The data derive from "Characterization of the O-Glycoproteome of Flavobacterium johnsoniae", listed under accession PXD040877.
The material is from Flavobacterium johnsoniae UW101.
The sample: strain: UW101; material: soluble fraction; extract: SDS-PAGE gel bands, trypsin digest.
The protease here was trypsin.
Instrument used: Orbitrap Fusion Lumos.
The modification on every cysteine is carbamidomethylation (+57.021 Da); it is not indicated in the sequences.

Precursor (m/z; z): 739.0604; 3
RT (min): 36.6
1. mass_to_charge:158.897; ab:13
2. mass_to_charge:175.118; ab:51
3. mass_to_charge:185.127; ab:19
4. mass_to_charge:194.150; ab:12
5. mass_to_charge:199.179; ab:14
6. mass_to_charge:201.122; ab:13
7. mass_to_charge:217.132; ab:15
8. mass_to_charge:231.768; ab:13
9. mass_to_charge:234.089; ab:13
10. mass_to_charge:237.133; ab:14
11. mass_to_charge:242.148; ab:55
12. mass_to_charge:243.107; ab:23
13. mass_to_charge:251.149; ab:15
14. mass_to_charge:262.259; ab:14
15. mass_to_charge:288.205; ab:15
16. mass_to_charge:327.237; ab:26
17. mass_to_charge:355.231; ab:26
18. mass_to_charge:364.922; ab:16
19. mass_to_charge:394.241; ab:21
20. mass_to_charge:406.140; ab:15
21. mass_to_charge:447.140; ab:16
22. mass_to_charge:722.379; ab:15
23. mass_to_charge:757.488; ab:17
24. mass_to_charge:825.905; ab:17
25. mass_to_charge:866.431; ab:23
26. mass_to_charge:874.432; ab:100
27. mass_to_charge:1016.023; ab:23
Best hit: IAGLIPFSGQCITHFEIRR
Reliability: 90%
Precursor mass error: -6.2 ppm; Intensity explained: 52%; Cleavages seen: 6 of 18; Protein: Peptidase family S9-like protein (Fjoh_2198, A5FHT5); Residues whose order the peaks leave open: I1-A2, F7-R18
Peak annotations: 175.118 [y1], 825.905 [y13++], 874.432 [y14++], 1016.023 [y17++], 185.127 [b2], 242.148 [b3], 355.231 [b4], 327.237 [a4]